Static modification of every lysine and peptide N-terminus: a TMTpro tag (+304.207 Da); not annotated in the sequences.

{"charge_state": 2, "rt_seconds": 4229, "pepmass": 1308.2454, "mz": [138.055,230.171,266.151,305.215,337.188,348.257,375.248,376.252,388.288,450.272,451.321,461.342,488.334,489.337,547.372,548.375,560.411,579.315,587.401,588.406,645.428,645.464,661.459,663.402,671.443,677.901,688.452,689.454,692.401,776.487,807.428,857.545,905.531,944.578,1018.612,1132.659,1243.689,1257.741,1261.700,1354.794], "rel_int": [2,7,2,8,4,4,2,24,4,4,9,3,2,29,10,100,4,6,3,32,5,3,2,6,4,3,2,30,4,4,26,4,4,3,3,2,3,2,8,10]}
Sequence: ALVTPASTSEPPAALELDPK (confidence 0.99)
Modifications: only the fixed ones | Molecular formula: C105[13C]14H197N23[15N]4O37 | Theoretical neutral mass: 2614.4715 Da | Precursor error: +1.8 ppm | Intensity explained: 82% | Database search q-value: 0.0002 | Protein: Receptor expression-enhancing protein 6 (Reep6, Q9JM62) | Residues: 182-201 | Measured neutral mass: 2614.476 Da
Peak labels:
internal-PPA	266.151
tag ion	305.215
internal-PPAA	337.188
a1	348.257
b1	376.252
internal-PPAAL	450.272
y1	451.321
a2	461.342
b2	489.337
y2	548.375
a3	560.411
internal-PPAALE	579.315
b3	588.406
a4	661.459
y3	663.402
b4-H2O	671.443
y10^2	677.901
b4	689.454
y4	776.487
b6	857.545
y5	905.531
b7	944.578
y6	1018.612
b9	1132.659
b10-H2O	1243.689
y9	1257.741
b10	1261.700
y10	1354.794

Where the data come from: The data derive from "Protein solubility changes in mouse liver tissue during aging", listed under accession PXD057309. The sample was sourced from Mus musculus. Sample details: run type: fraction series; material: liver; fraction: 40. The sample was digested using trypsin. Fragment spectra were generated by HCD and measured on Orbitrap Exploris 480.